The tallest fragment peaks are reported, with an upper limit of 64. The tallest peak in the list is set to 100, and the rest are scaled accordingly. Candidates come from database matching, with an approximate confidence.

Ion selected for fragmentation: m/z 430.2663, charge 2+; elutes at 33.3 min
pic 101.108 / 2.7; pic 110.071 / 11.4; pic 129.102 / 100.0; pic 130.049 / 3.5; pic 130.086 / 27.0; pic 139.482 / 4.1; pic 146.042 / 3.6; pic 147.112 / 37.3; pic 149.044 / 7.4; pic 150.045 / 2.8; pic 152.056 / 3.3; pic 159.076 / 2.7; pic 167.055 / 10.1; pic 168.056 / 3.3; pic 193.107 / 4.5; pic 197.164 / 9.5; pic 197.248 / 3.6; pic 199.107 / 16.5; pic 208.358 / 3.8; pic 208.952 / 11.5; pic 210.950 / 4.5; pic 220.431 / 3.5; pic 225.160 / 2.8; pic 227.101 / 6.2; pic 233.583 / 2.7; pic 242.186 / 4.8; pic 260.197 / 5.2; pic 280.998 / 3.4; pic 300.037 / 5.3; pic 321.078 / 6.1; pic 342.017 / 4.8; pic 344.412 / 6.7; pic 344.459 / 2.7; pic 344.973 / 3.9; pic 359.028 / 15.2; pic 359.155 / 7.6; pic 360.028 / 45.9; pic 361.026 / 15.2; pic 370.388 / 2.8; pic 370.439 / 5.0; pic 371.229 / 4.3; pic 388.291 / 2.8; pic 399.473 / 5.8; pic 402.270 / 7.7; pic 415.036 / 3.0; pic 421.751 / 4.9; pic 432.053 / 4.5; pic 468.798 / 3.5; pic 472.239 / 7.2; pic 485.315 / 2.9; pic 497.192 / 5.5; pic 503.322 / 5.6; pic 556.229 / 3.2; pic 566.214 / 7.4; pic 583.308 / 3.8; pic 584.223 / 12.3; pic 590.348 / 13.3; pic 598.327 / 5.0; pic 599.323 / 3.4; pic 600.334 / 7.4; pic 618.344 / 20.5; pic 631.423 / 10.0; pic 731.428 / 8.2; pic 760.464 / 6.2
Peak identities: y1 +K (147.112), y2 +I (260.197), y4 +AA (402.270), y6 +TD (618.344), y7 +L (731.428), b2 +KL (242.186), b6 (600.334), y1-18 (129.102), y1-17 (130.086), b2-17 (225.160), b6-17 (583.308), a1 (101.108), precursor-17^2+ (421.751), internal TDAA (359.155)
Putative peptide: KLTDAAIK
Confidence: high
PTMs: none
Elemental formula: C38H70N10O12
Monoisotopic mass: 858.5175 Da
Precursor mass error: +0.7 ppm
Backbone bonds with an ion: 5 of 7
Protein: Ribosome-recycling factor (frr, P0A807)
Neutral mass: 858.518 Da

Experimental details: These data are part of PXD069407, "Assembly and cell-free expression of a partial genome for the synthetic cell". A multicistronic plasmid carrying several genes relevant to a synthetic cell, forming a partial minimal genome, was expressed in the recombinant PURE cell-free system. Digested with trypsin. Which instrument? Q Exactive.